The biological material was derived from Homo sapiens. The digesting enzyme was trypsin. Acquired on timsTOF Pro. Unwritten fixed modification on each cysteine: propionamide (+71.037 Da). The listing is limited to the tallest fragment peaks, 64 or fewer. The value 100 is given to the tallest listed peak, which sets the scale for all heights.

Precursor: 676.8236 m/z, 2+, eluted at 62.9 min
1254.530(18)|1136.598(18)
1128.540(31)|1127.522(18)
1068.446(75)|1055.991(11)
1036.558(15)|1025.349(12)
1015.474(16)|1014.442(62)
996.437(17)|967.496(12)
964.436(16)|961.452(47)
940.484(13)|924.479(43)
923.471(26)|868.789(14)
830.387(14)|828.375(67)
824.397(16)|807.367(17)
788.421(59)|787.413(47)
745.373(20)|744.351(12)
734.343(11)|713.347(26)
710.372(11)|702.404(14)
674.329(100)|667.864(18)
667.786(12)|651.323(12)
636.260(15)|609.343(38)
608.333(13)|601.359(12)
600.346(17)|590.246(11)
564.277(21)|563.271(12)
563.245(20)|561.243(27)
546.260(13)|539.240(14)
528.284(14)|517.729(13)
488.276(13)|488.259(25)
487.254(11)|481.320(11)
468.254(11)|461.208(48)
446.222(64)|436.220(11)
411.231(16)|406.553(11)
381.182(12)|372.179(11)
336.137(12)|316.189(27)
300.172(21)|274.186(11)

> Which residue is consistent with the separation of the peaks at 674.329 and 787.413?
Observed 113.084, residue mass 113.084, matched to leucine or isoleucine (L/I).

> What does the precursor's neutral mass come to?
1351.633 Da, found by subtracting 1.00728 from the m/z and multiplying the difference by 2.

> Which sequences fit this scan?
IDYCILDPCR
ID confidence: confident, 99%
Other contenders: none close

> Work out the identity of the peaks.
446.222: y3; 561.243: y4; 674.329: y5; 787.413: y6; 961.452: y7

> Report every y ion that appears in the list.
y3, y4, y5, y6 and y7.

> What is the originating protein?
Delta and Notch-like epidermal growth factor-related receptor (DNER, Q8NFT8), residues 393 to 402.

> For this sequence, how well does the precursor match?
The m/z should be 676.8205 in theory, so the error is +4.6 ppm.